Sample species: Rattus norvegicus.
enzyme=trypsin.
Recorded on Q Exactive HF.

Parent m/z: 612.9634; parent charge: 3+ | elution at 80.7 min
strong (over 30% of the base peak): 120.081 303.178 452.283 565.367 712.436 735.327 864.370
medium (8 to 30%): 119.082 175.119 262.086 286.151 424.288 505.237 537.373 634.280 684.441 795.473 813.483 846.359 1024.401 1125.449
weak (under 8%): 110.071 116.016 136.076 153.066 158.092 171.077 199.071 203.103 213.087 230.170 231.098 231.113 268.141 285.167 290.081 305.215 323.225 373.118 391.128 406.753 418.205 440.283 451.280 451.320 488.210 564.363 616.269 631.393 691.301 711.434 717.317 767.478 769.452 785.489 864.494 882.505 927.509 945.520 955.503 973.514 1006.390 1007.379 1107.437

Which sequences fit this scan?
(tmtpro)-FLFTC(cam)ETESDQR
Probability: 99%
Other possibilities: none found

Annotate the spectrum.
- y1, 175.119
- y2, 303.178
- y3, 418.205
- y4, 505.237
- y5, 634.280
- y6, 735.327
- y7, 864.370
- y8, 1024.401
- y9, 1125.449
- b1, 452.283
- b2, 565.367
- b3, 712.436
- b4, 813.483
- b5, 973.514
- y1-NH3, 158.092
- y2-H2O, 285.167
- y2-NH3, 286.151
- y4-NH3, 488.210
- y5-H2O, 616.269
- y6-H2O, 717.317
- y7-H2O, 846.359
- y8-H2O, 1006.390
- y8-NH3, 1007.379
- y9-H2O, 1107.437
- b4-H2O, 795.473
- b5-H2O, 955.503
- a1, 424.288
- a2, 537.373
- a3, 684.441
- a4, 785.489
- a5, 945.520
- int. ET-CO, 203.103
- int. ET-H2O, 213.087
- int. ET, 231.098
- int. TC(cam), 262.086
- int. C(cam)E, 290.081
- int. TC(cam)E-H2O, 373.118
- int. TC(cam)E, 391.128
- imm F, 120.081
- intact tag, 305.215

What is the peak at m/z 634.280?
m/z 634.280 = y5; the last 5 residues (ESDQR), charge 1+.

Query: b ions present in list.
b1, b2, b3, b4 and b5.

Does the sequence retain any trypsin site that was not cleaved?
There are none.

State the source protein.
ArfGAP with dual PH domains 1 (Adap1, A0A8I5ZRW6), residues 384 to 395; it is shared, with other genes numbering 2.